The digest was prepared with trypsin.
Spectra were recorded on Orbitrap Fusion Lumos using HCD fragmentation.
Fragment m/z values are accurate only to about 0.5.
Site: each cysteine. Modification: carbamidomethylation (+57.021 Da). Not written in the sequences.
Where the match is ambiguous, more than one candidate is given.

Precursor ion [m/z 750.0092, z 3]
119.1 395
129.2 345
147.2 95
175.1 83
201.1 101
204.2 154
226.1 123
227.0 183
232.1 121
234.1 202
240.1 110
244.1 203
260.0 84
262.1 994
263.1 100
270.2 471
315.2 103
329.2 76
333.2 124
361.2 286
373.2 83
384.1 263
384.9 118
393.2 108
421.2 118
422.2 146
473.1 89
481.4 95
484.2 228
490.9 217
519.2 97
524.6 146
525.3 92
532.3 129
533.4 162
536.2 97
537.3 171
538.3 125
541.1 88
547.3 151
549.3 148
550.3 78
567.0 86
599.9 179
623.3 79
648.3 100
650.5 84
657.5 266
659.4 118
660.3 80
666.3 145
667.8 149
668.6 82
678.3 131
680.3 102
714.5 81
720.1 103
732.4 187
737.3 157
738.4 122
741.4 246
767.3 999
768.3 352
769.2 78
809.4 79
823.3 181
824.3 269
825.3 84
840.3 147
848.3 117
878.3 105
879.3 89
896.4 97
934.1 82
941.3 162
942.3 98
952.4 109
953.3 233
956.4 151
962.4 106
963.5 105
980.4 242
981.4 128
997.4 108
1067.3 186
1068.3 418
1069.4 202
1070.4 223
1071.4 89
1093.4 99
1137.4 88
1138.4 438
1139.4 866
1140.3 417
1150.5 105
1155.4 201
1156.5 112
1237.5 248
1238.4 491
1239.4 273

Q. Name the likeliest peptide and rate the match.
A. EKVHENENIGTTEPGEHQEA
Confidence in the match: near certain, 99%

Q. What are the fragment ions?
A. [(240.1, "b2-H2O"), (484.2, "y4"), (490.9, "b8++"), (547.3, "b9++"), (623.3, "b5"), (737.3, "b6"), (741.4, "b13++"), (767.3, "y7"), (768.3, "y7 13C"), (809.4, "b15-H2O++"), (878.3, "y8-H2O or y16++"), (896.4, "y8"), (962.4, "b8-H2O"), (980.4, "b8"), (981.4, "b8 13C"), (997.4, "y9"), (1093.4, "b9"), (1150.5, "b10"), (1155.4, "y11"), (1156.5, "y11 13C")]

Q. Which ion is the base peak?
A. m/z 767.3 is y7: the last 7 residues (PGEHQEA), charge 1+.

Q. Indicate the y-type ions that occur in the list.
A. y4, y7, y8, y9 and y11.

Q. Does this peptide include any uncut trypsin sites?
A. 1 missed, following K2.

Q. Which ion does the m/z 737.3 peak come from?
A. m/z 737.3 is identified as b6, representing the first 6 residues (EKVHEN), charge 1+.